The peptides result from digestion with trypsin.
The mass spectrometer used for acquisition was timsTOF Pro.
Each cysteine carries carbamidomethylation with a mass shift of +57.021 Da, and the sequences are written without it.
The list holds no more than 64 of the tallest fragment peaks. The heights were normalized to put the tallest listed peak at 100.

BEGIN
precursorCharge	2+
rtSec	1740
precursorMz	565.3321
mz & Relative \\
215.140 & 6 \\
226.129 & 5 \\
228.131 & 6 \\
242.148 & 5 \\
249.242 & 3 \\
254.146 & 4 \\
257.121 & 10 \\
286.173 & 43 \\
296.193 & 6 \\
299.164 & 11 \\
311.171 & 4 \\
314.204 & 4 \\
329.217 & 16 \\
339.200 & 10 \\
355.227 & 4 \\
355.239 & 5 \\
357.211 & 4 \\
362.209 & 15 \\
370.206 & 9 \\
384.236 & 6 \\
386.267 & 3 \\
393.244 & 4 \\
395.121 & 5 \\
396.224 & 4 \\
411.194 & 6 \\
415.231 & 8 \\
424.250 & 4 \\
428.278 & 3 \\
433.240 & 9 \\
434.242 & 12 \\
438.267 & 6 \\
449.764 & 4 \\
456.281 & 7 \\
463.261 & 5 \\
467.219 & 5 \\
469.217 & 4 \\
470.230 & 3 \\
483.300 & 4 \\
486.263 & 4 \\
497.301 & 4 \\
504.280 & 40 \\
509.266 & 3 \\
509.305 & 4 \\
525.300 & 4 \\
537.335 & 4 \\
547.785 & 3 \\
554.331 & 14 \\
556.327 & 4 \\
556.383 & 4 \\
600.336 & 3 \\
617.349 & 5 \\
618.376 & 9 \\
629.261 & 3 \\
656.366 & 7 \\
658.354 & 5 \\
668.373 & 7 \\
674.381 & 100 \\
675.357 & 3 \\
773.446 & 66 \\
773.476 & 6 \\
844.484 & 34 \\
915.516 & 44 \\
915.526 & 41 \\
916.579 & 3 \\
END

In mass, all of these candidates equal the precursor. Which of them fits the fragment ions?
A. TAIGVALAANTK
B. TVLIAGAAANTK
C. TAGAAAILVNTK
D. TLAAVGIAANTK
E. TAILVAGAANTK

The answer is D. Count the b and y ions that match: 5 for A, 4 for B, 1 for C, 11 for D and 5 for E.

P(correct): 0.99
Annotated peaks: 215.14 b2, 242.15 int AAV, 286.17 b3, 329.22 a4, 339.20 b4-H2O, 357.21 b4, 362.21 y3, 370.21 int IAAN, 415.23 y4-H2O, 433.24 y4, 438.27 b5-H2O, 456.28 b5, 486.26 y5-H2O, 504.28 y5, 556.33 precursor-H2O^2+, 600.34 y6-NH3, 656.37 y7-H2O, 674.38 y7, 773.45 y8, 844.48 y9, 915.53 y10